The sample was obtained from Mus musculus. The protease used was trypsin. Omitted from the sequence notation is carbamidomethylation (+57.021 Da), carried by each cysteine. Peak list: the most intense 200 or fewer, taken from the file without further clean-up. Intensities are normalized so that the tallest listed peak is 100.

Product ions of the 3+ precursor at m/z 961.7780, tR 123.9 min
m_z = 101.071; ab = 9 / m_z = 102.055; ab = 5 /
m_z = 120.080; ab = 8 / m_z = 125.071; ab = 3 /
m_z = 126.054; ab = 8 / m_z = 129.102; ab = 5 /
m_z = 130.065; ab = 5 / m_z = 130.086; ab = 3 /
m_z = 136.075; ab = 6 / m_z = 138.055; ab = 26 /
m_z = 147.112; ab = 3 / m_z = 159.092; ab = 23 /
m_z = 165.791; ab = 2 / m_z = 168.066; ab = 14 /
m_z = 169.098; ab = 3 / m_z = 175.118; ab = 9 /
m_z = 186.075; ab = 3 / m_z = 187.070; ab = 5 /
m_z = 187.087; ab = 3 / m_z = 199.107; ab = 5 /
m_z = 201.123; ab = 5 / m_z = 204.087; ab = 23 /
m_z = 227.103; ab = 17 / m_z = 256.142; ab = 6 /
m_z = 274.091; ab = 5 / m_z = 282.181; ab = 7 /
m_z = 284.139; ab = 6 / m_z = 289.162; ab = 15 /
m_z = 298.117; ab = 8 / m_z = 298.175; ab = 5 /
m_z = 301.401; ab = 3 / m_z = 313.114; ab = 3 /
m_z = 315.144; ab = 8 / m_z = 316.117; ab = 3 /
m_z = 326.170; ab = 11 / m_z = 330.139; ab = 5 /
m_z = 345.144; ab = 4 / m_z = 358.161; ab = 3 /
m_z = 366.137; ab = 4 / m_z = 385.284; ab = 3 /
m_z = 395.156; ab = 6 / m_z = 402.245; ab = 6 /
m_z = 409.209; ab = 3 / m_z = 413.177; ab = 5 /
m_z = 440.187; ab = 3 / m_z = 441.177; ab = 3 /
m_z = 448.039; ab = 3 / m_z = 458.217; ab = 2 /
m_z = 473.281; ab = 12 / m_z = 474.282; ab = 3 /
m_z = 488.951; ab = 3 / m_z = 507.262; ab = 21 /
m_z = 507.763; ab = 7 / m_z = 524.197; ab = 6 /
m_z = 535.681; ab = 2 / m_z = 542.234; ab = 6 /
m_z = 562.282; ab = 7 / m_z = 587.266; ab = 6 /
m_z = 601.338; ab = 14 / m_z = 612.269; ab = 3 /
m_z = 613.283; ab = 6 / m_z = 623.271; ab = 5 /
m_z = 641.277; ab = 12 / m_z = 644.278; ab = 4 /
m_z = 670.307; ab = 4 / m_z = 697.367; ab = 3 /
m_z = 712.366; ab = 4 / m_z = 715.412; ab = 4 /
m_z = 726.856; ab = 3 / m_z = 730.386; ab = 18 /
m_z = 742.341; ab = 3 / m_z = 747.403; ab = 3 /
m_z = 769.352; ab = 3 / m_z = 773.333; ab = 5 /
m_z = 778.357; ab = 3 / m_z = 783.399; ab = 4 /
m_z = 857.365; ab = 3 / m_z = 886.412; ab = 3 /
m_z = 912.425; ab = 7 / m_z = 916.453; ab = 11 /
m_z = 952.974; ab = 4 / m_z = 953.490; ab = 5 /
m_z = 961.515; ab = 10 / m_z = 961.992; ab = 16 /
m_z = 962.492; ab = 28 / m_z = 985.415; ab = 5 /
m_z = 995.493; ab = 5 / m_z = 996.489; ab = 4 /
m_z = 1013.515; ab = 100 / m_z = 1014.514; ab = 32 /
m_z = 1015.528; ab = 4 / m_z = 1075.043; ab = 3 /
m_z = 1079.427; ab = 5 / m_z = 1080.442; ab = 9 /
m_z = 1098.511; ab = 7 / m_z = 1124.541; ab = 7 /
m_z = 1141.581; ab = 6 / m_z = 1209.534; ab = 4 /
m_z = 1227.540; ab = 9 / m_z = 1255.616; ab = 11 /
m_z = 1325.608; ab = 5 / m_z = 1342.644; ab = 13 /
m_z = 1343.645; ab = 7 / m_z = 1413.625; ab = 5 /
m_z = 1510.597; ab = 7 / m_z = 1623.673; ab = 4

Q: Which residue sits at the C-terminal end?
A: The residue is arginine (R).

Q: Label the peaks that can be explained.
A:
- y1 +R, 175.118
- y2 +N, 289.162
- y3 +L, 402.245
- y4 +A, 473.281
- y5 +Q, 601.338
- y6 +E, 730.386
- y7 +W, 916.453
- y8 +P, 1013.515
- y8 2+, 507.262
- y9 +Q, 1141.581
- y10 +N, 1255.616
- y11 +S, 1342.644
- b2 +EG, 187.070
- b3 +E, 316.117
- b6 +PEV, 641.277
- b8 +TD, 857.365
- b9 +Q, 985.415
- b10 +L, 1098.511
- b11 +E, 1227.540
- b12 +W, 1413.625
- y6-H2O, 712.366
- y8-H2O, 995.493
- y9-NH3, 1124.541
- y9-H2O 2+, 562.282
- y11-NH3, 1325.608
- y12-H2O 2+, 726.856
- b4-H2O, 395.156
- b5-H2O, 524.197
- b6-H2O, 623.271
- b11-H2O, 1209.534
- a1, 102.055
- a6, 613.283
- int. EP-CO, 199.107
- int. VT, 201.123
- int. EP, 227.103
- int. PW-CO, 256.142
- int. PW, 284.139
- int. WQ, 315.144
- int. PEV, 326.170
- int. QSN, 330.139
- int. PEVTDQ, 670.307
- imm. Q, 101.071
- imm. W, 159.092
- y4 13C, 474.282
- y8 2+ 13C, 507.763
- y8-H2O 13C, 996.489
- y8 13C, 1014.514
- y11 13C, 1343.645

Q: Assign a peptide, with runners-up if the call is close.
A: EGEPEVTDQLEWQSNQPWEQALNR [almost certain]

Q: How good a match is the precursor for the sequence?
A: Referenced to the computed m/z of 961.7775, the error is +0.5 ppm.

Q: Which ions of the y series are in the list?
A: y1, y2, y3, y4, y5, y6, y7, y8, y9, y10 and y11.

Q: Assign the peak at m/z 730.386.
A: m/z 730.386 corresponds to y6, i.e. the last 6 residues (EQALNR), charge 1+.